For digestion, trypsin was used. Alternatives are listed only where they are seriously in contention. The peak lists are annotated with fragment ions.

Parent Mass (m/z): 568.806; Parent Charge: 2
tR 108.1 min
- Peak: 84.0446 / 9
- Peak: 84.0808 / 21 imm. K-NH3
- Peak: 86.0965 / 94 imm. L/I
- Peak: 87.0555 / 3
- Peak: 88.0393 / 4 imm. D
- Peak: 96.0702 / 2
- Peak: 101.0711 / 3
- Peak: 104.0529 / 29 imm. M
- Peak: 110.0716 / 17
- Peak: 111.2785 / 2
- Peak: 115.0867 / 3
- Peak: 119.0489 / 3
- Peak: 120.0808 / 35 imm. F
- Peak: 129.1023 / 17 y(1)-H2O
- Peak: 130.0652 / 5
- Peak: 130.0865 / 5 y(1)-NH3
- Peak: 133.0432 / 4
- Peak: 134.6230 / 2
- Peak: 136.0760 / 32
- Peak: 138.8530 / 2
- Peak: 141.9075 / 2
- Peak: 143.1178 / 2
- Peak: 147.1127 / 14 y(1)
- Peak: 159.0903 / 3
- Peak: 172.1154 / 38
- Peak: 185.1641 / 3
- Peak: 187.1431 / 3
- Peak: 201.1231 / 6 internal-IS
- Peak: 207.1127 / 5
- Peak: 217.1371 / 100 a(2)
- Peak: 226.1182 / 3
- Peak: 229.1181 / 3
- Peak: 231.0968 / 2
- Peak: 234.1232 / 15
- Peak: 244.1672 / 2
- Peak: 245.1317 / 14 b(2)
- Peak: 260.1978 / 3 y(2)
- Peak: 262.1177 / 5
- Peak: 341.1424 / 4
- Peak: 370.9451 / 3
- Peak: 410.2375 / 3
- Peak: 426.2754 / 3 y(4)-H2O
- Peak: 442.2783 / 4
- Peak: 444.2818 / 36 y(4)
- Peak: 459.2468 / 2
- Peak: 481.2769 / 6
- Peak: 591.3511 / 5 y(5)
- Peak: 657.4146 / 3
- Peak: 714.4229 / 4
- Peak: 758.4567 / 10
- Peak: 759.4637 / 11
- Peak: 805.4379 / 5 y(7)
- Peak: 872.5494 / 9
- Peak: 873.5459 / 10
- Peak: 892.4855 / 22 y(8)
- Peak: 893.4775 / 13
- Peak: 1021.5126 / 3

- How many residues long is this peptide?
  Its length is 10 residues.

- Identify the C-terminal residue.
  K, that is, lysine.

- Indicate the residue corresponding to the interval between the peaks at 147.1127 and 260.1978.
  Gap of 113.0851 observed, consistent with residue mass 113.0841 for leucine or isoleucine (L/I).

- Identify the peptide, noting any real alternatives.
  MISDVFPSLK (very strong, 99%)

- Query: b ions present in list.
  b2.

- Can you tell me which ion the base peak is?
  The peak at m/z 217.1371 belongs to a(2), i.e. the first 2 residues (MI), charge 1+, minus CO.

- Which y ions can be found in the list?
  y1, y2, y4, y5, y7 and y8.